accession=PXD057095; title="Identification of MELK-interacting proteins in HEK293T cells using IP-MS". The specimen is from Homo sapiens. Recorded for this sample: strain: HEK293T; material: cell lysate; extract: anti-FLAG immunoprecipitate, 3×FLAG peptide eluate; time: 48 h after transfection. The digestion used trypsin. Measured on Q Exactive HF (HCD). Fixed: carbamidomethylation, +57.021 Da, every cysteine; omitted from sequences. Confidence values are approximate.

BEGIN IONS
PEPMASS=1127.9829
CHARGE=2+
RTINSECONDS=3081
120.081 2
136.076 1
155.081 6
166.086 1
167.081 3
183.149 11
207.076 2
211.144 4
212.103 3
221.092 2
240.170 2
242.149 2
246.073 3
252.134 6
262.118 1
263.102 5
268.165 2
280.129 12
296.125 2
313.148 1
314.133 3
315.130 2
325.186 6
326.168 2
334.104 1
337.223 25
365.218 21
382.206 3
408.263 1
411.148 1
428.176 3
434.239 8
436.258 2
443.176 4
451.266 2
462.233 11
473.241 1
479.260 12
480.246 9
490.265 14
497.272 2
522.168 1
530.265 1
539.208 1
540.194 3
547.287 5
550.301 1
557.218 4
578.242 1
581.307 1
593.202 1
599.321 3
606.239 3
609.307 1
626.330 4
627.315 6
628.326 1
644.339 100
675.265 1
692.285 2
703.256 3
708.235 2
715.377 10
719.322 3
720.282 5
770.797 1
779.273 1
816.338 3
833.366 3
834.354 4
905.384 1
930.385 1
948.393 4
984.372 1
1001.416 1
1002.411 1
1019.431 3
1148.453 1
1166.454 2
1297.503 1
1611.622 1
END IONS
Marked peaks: immonium F 120.081, immonium Y 136.076, internal PG 155.081, y1+ 166.086, internal PI-CO 183.149, internal PI 211.144, b2+ 212.103, internal PGP 252.134, y2-H2O+ 262.118, y2-NH3+ 263.102, internal GPI 268.165, y2+ 280.129, b3-NH3+ 296.125, b3+ 313.148, internal PTD 314.133, internal NEA 315.130, internal PIN 325.186, internal DAM(ox) 334.104, internal PGPI 365.218, internal GPIN 382.206, b4-NH3+ 411.148, b4+ 428.176, internal PTDE 443.176, y4-NH3+ 473.241, internal PGPIN 479.260, y4+ 490.265, internal M(ox)MNE 522.168, y5-NH3+ 530.265, b5-H2O+ 539.208, b5-NH3+ 540.194, y5+ 547.287, b5+ 557.218, internal PTDEY 606.239, y6-NH3+ 627.315, y6+ 644.339, a6+ 692.285, b6-NH3+ 703.256, y7+ 715.377, internal PTDEYL 719.322, b6+ 720.282, b7-NH3+ 816.338, b7+ 833.366, b8-H2O+ 930.385, b8+ 948.393, b9-H2O+ 1001.416, b9-NH3+ 1002.411, b9+ 1019.431, b10-H2O+ 1148.453, b11+ 1297.503, b14+ 1611.622
Putative IDs:
1. NPTDEYLDAM(ox)MNEAPGPINF | high, 95%
Calculated monoisotopic mass: 2253.9558 Da; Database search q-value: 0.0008; Source protein: Myosin regulatory light chain 12A (MYL12A, P19105); Location: 63-82; Species: Homo sapiens; Peptide ends: one end was not made by the enzyme